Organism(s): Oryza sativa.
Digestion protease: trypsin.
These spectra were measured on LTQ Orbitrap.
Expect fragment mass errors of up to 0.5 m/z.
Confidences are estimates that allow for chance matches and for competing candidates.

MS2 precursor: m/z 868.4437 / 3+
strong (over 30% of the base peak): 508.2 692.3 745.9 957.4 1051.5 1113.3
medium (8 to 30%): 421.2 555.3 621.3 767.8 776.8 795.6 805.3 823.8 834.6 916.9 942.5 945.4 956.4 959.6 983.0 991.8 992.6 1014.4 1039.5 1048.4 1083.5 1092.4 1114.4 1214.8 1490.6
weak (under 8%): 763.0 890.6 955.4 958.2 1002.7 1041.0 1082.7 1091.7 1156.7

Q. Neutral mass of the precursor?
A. 2602.309 Da, where the mass equals 3 times (m/z − 1.00728).

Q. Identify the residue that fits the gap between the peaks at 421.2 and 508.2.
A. Gap of 87.0 observed, consistent with residue mass 87.0 for serine (S).

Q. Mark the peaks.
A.
ion	m/z
y3 +FVR	421.2
y4 +S	508.2
y5 +L	621.3
y6 +A	692.3
y7 +I	805.3
y9 +DM	1051.5
y13	1490.6
y13(2+)	745.9
y14(2+) +V	795.6
y15(2+) +G	823.8
y16(2+) +W	916.9
y17(2+) +G	945.4
b8	957.4
b9 +G	1014.4
b10 +V	1113.3
b14(2+)	776.8
b15(2+) +D	834.6
b17(2+) +MI	956.4
b18(2+) +A	991.8
b19(2+) +L	1048.4
b20(2+) +S	1092.4
b22(2+) +FV	1214.8
b14-H2O(2+)	767.8
b16-H2O(2+)	890.6
b18-H2O(2+)	983.0
b19-H2O(2+)	1039.5
b21-H2O(2+)	1156.7
b10 M+1	1114.4

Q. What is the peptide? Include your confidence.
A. DKEDILGWGVPNDIDMIALSFVR
Match confidence: 99%

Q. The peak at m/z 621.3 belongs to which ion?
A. It is y5 at m/z 621.3: the last 5 residues (LSFVR), charge 1+.

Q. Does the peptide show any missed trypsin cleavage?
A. After K2; 1 in total.